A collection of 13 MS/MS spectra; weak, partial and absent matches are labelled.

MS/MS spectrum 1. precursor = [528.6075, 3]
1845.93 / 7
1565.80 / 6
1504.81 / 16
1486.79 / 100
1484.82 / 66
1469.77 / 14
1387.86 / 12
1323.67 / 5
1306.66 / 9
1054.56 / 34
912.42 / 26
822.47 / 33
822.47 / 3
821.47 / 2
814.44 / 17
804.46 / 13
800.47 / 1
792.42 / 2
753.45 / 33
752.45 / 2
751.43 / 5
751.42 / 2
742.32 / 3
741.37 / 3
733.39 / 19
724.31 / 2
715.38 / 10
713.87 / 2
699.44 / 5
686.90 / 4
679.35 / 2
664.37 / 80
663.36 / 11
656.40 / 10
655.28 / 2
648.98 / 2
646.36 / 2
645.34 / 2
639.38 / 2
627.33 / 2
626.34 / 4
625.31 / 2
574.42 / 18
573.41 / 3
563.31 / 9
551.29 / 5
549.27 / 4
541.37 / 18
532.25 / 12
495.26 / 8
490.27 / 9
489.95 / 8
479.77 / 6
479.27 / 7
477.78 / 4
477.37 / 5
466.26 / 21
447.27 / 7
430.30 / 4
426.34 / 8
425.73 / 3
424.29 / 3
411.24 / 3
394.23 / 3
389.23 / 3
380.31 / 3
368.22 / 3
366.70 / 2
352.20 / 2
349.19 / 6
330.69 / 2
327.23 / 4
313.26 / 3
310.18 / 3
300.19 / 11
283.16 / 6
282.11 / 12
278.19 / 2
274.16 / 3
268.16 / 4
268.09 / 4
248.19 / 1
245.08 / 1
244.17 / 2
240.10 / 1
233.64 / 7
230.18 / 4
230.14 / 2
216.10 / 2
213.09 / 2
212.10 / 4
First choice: not identified

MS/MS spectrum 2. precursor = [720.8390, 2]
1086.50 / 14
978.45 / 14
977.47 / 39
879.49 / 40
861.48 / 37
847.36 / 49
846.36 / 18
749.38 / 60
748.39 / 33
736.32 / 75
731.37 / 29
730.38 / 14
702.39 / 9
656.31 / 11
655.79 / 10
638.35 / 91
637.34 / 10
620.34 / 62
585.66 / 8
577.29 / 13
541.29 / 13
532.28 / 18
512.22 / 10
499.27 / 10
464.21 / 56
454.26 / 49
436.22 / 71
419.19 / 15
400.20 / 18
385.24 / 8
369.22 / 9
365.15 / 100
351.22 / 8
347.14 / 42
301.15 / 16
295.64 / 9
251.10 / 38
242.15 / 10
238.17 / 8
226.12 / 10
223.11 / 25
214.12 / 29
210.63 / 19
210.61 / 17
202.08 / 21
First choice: YSNVIQPSS(ph)FSK(+4)
Match confidence: 0.60
Also possible: YSNVIQPS(ph)SFSK(+4), 0.30; YSNVIQPSSFS(ph)K(+4), 0.05
Ions assigned (best match): 202.08 [internal SN], 214.12 [internal NV], 223.11 [a2], 226.12 [internal QP], 238.17 [y2], 242.15 [internal IQ], 251.10 [b2], 347.14 [b3-H2O], 365.15 [b3], 385.24 [y3], 436.22 [a4], 454.26 [y4-H3PO4], 464.21 [b4], 541.29 [y5-H3PO4], 638.35 [y6-H3PO4], 736.32 [y6], 846.36 [y7-H2O], 847.36 [y7-NH3], 879.49 [y8-H3PO4], 977.47 [y8]

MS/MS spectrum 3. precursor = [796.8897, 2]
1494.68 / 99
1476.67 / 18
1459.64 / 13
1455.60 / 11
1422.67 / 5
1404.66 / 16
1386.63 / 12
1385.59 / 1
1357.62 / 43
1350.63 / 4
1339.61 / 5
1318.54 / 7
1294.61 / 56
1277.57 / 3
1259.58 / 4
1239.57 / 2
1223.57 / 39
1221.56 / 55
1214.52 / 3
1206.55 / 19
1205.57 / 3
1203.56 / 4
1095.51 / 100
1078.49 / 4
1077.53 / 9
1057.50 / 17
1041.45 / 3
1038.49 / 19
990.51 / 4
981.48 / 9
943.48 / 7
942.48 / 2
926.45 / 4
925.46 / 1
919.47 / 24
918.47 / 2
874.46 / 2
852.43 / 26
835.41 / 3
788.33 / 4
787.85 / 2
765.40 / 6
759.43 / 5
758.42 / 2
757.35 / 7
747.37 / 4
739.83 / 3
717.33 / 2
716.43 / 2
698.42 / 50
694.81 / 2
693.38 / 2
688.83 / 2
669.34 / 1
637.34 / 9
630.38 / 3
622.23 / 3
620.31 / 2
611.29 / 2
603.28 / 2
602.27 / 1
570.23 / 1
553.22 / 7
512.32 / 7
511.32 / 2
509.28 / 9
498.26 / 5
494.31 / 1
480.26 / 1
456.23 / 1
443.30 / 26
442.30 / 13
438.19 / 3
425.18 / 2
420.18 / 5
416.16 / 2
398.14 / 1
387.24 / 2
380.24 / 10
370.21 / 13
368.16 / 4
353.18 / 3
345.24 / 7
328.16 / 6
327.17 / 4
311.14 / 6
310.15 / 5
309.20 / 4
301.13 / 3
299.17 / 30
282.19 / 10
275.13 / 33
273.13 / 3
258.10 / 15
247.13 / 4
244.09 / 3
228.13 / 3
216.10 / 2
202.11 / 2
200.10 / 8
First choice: AVQAQGGESQQEAQR(+6)
Match confidence: 0.99
Molecular formula: C56[13C]6H103N23O26; Precursor error: +0.2 ppm
Ions assigned: 244.09 [internal GGE], 299.17 [b3], 309.20 [y2], 328.16 [internal QAQ], 353.18 [b4-NH3], 370.21 [b4], 380.24 [y3], 480.26 [b5-H2O], 498.26 [b5], 509.28 [y4], 603.28 [y11-H2O^2], 620.31 [y5-NH3], 637.34 [y5], 765.40 [y6], 835.41 [y7-NH3], 852.43 [y7], 981.48 [y8], 1038.49 [y9], 1078.49 [y10-NH3], 1095.51 [y10], 1205.57 [y11-H2O], 1206.55 [y11-NH3], 1223.57 [y11], 1277.57 [y12-NH3], 1294.61 [y12], 1404.66 [y13-H2O], 1422.67 [y13]

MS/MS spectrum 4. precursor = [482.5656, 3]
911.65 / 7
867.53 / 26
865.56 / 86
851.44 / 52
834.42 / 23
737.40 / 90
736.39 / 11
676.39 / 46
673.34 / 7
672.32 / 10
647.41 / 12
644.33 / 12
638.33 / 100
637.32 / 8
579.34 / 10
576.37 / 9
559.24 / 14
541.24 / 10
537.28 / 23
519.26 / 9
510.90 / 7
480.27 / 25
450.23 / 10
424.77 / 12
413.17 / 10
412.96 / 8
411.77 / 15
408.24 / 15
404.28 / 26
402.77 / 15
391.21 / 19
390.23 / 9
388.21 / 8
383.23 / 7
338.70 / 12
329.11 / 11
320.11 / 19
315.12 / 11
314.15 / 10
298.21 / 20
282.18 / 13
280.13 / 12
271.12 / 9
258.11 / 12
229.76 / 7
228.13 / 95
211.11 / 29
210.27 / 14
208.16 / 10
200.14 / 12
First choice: HSHS(ph)QLPVGTGNK(+4)
Match confidence: 0.45
Also possible: HS(ph)HSQLPVGTGNK(+4), 0.30
Ions assigned (best match): 280.13 [b5-H3PO4^2], 320.11 [b5-H2O^2], 329.11 [b5^2], 338.70 [y7^2], 480.27 [y5], 559.24 [b5-H3PO4], 579.34 [y6], 672.32 [b6-H3PO4], 676.39 [y7]

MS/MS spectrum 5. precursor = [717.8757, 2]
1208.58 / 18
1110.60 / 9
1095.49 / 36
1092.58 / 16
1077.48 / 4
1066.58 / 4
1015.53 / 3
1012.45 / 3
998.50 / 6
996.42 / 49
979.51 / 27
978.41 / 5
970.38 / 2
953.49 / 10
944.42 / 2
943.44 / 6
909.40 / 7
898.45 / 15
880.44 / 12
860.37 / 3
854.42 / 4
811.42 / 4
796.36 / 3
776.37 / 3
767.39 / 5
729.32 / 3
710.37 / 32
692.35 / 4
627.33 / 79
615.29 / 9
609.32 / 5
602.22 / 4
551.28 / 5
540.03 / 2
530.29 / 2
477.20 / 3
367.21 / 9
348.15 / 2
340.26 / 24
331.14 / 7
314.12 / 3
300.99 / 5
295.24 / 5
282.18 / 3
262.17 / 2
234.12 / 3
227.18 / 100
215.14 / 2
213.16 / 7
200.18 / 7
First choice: LLIVSTT(ph)PYSEK(+4)
Match confidence: 0.95
Molecular formula: C62H100[2H]4N13O23P; Precursor error: +0.8 ppm
Ions assigned: 213.16 [internal IV], 227.18 [b2], 262.17 [y2-H2O], 340.26 [b3], 367.21 [y3], 477.20 [internal PYSE], 609.32 [y5-H2O], 627.33 [y5], 710.37 [y6-H3PO4], 811.42 [y7-H3PO4], 898.45 [y8-H3PO4], 909.40 [y7], 978.41 [y8-H2O], 996.42 [y8], 1077.48 [y9-H2O], 1095.49 [y9], 1110.60 [y10-H3PO4], 1208.58 [y10]

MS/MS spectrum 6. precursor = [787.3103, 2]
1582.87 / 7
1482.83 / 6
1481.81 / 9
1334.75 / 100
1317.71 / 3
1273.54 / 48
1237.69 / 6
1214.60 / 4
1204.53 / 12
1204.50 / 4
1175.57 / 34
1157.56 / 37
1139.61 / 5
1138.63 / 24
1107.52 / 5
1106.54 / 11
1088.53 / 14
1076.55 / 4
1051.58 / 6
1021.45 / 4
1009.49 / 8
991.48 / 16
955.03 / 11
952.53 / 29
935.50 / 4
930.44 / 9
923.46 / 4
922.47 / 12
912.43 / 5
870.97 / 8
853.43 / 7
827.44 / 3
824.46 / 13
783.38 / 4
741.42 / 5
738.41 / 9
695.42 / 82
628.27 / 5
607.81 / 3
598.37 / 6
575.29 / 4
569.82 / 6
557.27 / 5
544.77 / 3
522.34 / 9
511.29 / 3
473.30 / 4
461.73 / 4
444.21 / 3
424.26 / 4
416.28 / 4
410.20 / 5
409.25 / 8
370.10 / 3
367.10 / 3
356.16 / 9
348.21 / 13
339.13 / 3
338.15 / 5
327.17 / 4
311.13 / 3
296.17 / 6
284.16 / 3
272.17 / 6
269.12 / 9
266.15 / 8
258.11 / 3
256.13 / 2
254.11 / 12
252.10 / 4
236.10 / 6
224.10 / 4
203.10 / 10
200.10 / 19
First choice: TTS(ph)PSS(ph)DTDLLDR(+6)
Match confidence: 0.95
Molecular formula: C50[13C]6H96N16O32P2; Precursor error: +0.5 ppm
Ions assigned: 203.10 [b2], 296.17 [y2], 370.10 [b3], 409.25 [y3], 461.73 [y8-H3PO4^2], 522.34 [y4], 738.41 [y6], 853.43 [y7], 1009.49 [y9-H3PO4], 1106.54 [y10-H3PO4], 1204.53 [y10], 1273.54 [y11-H3PO4]

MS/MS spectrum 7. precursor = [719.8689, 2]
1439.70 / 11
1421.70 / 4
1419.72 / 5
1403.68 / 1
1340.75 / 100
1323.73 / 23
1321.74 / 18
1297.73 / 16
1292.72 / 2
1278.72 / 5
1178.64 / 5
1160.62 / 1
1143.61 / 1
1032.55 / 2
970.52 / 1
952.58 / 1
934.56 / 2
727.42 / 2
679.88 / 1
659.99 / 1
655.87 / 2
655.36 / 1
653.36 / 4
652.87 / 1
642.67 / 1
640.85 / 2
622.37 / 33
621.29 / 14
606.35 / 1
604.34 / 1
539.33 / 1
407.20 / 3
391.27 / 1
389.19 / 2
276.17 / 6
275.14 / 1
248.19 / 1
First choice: ER(+6)DQR(+6)PSS(ph)PIR(+6)
Match confidence: 0.60
Also possible: ER(+6)DQR(+6)PS(ph)SPIR(+6), 0.15
Ions assigned (best match): 275.14 [b2-NH3], 389.19 [b3-H2O], 391.27 [y3], 407.20 [b3], 606.35 [y10-H3PO4^2], 621.29 [b10-NH3^2], 655.36 [y10^2], 934.56 [y8-H3PO4], 1032.55 [y8], 1160.62 [b10-H3PO4]

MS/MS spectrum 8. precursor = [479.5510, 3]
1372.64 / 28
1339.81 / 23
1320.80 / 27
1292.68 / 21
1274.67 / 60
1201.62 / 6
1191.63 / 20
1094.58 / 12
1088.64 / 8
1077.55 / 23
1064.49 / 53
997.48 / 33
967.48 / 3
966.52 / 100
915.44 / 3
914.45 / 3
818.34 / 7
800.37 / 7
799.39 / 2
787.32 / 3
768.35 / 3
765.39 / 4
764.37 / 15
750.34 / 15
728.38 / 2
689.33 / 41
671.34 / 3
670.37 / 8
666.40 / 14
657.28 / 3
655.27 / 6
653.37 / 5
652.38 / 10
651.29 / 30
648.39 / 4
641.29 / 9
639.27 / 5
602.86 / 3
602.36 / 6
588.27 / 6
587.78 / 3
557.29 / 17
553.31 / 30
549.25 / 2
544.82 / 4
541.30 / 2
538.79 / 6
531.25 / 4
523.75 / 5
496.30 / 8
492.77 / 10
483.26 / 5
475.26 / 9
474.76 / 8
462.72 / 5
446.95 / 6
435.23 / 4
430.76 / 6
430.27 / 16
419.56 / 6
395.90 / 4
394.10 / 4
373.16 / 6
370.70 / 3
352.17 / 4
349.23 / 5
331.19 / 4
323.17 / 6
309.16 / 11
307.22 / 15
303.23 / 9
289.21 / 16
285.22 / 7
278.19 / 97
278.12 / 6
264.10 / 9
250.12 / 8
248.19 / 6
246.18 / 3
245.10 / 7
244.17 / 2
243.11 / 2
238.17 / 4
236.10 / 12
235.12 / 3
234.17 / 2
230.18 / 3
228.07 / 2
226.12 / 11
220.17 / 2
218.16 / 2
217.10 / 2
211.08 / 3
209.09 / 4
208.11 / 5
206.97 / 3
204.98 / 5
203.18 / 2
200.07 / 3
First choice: M(ox)PQPSSGR(+6)ES(ph)PR(+6)
Match confidence: 0.30
Ions assigned: 217.10 [a2], 245.10 [b2], 278.19 [y2], 309.16 [b3-CH4SO], 323.17 [internal PQP], 373.16 [b3], 435.23 [y8-H3PO4^2], 523.75 [y9-H2O^2], 531.25 [b10-H3PO4^2], 587.78 [y10-H2O^2], 588.27 [y10-NH3^2], 966.52 [y9-H3PO4], 1064.49 [y9], 1094.58 [y10-H3PO4], 1191.63 [y11-H3PO4]

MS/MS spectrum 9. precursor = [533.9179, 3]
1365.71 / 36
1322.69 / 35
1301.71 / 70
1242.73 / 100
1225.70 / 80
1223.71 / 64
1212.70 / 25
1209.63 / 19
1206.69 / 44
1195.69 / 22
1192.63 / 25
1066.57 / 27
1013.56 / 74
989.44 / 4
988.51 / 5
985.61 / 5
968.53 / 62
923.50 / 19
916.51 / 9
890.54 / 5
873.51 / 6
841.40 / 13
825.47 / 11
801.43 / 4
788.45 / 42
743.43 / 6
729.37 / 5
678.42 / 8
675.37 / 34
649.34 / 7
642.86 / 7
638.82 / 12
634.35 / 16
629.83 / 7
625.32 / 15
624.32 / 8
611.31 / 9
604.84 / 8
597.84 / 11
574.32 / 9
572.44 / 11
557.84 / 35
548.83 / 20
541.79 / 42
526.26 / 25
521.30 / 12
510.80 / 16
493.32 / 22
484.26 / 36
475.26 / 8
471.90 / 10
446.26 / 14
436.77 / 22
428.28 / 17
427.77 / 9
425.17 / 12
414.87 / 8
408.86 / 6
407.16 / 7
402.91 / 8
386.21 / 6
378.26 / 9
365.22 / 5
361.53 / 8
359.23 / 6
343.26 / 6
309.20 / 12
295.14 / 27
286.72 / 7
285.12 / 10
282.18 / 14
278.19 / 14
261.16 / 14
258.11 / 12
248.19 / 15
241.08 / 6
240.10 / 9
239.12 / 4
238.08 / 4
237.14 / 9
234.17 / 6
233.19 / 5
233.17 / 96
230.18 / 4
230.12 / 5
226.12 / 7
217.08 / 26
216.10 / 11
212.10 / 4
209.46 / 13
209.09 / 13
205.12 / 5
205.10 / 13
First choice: GFSQS(ph)PQLTQHQR(+6)
Match confidence: 0.98
Molecular formula: C58[13C]6H101N22O24P; Precursor error: +1.3 ppm
Ions assigned: 205.10 [b2], 309.20 [y2], 446.26 [y3], 541.79 [y9-H3PO4^2], 574.32 [y4], 649.34 [y11-H3PO4^2], 675.37 [y5], 788.45 [y6], 916.51 [y7], 1013.56 [y8]

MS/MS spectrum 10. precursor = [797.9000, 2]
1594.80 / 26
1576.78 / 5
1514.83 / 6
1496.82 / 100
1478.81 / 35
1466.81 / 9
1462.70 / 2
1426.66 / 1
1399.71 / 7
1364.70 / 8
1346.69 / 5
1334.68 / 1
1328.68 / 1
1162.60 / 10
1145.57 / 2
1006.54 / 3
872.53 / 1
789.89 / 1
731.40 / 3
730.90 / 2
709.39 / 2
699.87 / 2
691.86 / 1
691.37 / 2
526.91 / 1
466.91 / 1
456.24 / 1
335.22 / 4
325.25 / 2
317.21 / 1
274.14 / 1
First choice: R(+6)R(+6)PESAPAESS(ph)PSK(+4)
Match confidence: 0.80
Also possible: R(+6)R(+6)PESAPAES(ph)SPSK(+4), 0.10
Ions assigned (best match): 317.21 [y3-H2O], 325.25 [b2], 335.22 [y3], 1006.54 [b9], 1162.60 [b11-H3PO4], 1334.68 [y13-H3PO4], 1346.69 [b13-H3PO4], 1426.66 [b13-H2O], 1594.80 [prec]

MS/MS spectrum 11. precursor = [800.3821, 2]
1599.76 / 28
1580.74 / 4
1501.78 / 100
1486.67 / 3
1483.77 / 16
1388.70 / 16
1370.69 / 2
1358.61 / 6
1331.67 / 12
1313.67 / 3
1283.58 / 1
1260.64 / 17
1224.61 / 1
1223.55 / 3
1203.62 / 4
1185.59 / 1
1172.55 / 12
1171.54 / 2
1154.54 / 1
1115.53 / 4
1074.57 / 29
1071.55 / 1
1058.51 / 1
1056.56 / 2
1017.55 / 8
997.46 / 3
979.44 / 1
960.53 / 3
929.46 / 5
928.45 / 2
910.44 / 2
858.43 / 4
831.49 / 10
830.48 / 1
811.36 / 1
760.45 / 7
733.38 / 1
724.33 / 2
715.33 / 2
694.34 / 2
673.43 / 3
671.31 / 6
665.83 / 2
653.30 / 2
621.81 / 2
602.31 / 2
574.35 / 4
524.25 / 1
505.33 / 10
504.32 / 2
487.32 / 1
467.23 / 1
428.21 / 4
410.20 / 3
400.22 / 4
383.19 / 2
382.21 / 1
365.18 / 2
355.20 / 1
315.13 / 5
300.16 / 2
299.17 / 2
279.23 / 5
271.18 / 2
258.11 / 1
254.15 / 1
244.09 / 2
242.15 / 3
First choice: GEGAIGSLDYTPEER(+6)
Match confidence: 0.70
Ions assigned: 244.09 [b3], 315.13 [b4], 400.22 [a5], 410.20 [b5-H2O], 428.21 [b5], 467.23 [b6-H2O], 1115.53 [y9], 1154.54 [y10-H2O], 1172.55 [y10], 1599.76 [prec]

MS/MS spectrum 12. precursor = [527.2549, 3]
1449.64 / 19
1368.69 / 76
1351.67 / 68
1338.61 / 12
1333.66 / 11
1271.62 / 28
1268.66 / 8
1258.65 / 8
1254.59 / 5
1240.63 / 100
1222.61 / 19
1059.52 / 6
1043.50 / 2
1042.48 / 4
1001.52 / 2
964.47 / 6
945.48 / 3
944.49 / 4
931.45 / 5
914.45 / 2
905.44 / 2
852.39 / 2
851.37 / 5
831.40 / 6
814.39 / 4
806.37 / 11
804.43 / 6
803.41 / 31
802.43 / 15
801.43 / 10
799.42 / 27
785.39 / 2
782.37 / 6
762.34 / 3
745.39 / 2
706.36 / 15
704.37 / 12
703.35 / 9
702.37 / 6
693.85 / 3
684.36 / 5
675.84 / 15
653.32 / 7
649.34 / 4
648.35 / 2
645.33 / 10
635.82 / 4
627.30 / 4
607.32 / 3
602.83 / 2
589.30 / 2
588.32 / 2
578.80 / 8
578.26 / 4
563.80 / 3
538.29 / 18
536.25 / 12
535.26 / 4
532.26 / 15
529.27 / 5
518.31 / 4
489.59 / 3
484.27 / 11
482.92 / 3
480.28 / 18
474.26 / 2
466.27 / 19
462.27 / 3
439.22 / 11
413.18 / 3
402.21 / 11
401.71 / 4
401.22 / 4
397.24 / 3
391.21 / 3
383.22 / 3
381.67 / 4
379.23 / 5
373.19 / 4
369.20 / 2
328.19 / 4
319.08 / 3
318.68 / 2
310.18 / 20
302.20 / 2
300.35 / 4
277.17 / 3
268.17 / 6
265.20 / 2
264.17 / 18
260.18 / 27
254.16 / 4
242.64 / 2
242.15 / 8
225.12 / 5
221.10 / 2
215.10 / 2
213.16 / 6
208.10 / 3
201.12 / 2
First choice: LQNR(+6)IS(ph)EDVEER(+6)
Match confidence: 0.99
Molecular formula: C48[13C]12H103N20O27P; Precursor error: -0.8 ppm
Ions assigned: 225.12 [b2-NH3], 242.15 [b2], 310.18 [y2], 439.22 [y3], 518.31 [b4], 538.29 [y4], 563.80 [y9-H3PO4^2], 653.32 [y5], 782.37 [y6], 944.49 [b8-H3PO4], 964.47 [y8-H3PO4], 1240.63 [y10-H3PO4], 1338.61 [y10], 1368.69 [y11-H3PO4], 1449.64 [y11-NH3]

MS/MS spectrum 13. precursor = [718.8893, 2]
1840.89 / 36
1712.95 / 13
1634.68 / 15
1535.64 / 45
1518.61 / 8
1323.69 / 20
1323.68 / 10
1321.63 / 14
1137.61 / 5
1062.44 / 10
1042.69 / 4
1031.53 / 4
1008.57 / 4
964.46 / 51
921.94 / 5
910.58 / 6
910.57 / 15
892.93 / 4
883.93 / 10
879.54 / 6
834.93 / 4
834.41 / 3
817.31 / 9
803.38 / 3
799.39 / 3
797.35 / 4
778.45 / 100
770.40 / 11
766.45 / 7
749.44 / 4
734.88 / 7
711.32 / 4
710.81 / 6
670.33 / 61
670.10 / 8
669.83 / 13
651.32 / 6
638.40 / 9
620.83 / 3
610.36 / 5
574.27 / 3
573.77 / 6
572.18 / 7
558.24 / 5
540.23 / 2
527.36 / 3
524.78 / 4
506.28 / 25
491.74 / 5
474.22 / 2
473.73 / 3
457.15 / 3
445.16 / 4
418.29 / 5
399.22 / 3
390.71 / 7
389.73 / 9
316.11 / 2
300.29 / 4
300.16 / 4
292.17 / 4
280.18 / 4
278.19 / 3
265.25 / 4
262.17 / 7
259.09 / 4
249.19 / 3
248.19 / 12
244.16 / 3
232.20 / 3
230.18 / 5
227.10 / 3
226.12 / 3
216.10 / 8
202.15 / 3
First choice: IGEEEIQK(+4)PEEK(+4)
Match confidence: 0.90
Molecular formula: C61H93[2H]8N15O24; Precursor error: -0.4 ppm
Ions assigned: 262.17 [y2-H2O], 280.18 [y2], 300.16 [b3], 506.28 [y4], 540.23 [b5-H2O], 558.24 [b5], 638.40 [y5], 766.45 [y6], 799.39 [b7], 879.54 [y7], 1008.57 [y8], 1137.61 [y9], 1323.69 [y11]

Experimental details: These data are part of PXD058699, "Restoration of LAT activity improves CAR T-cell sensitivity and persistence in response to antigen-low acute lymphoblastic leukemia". The specimen is from Homo sapiens. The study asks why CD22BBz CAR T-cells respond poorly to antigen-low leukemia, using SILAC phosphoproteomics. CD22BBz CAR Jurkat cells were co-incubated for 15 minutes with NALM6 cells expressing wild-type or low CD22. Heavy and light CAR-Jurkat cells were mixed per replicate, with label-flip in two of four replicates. The protein sample was treated with trypsin for digestion. For these measurements the instrument was Q Exactive HF-X. Fragment m/z values are singly charged equivalents where a charge could be assigned, and as recorded otherwise.